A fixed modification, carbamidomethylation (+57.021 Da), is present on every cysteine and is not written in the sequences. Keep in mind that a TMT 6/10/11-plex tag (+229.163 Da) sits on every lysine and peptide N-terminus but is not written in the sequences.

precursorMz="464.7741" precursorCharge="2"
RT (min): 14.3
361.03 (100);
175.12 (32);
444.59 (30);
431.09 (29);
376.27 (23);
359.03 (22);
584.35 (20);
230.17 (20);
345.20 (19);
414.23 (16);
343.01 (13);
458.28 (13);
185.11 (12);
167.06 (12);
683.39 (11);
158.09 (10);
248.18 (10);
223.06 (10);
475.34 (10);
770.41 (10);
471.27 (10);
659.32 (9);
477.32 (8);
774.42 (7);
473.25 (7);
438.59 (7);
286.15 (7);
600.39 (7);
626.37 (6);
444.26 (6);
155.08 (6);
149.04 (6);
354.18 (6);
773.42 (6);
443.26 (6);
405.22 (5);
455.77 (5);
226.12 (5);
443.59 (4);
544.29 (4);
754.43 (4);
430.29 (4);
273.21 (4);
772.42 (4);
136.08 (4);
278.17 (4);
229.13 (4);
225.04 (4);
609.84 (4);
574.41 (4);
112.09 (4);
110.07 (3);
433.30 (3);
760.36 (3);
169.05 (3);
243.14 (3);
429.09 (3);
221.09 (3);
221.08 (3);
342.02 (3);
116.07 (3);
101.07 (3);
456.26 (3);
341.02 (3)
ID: DIPAGAR
Estimated confidence: high
Close rivals: none in contention
Mods: only the fixed ones
Molecular formula: C37[13C]4H70N11[15N]O12
Calculated monoisotopic mass: 927.5341 Da
Protein: HD family phosphohydrolase (DQK91_17935, A0A6P1ZDN7)
Residues: 168-174
Neutral mass: 927.534 Da
Residues whose order the peaks leave open: P3-A4
Fragment matches: 112.09 R-NH3 immonium, 158.09 y1-NH3, 175.12 y1, 226.12 int PAG, 229.13 y2-NH3, 230.17 whole tag, 286.15 y3-NH3, 345.20 b1, 430.29 a2, 455.77 prec-H2O²⁺, 456.26 prec-NH3²⁺, 458.28 b2, 471.27 y5, 584.35 y6, 626.37 b4, 683.39 b5, 754.43 b6

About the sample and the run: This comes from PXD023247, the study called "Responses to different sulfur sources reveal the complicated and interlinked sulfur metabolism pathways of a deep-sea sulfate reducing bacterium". Organism of origin: Oceanidesulfovibrio marinus. The sample: run type: fraction series; strain: CS1; material: cells. Proteins were digested with trypsin. Acquisition: HCD on Q Exactive Plus.